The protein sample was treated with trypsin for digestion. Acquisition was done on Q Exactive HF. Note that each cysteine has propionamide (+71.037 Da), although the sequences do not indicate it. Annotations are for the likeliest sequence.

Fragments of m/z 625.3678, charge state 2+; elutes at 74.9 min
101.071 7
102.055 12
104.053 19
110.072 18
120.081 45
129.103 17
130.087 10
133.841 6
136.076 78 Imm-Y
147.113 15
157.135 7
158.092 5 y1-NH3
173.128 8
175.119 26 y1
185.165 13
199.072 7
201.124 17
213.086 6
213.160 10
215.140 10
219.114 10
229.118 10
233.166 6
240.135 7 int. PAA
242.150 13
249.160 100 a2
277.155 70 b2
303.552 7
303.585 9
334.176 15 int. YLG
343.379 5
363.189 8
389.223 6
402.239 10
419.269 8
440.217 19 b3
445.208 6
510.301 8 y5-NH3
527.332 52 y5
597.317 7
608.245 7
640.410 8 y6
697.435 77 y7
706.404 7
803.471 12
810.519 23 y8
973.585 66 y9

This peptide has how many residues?
11 amino acid residues.

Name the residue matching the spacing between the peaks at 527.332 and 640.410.
The spacing comes out at 113.078. That corresponds to leucine or isoleucine (L/I), residue mass 113.084.

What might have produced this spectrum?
{"YIYLGIPAALR": "firm, 99%"}

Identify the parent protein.
Solute carrier organic anion transporter family member (SLCO1A2, A0ABI0NKX7), residues 610 to 620.

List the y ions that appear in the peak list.
y1, y5, y6, y7, y8 and y9.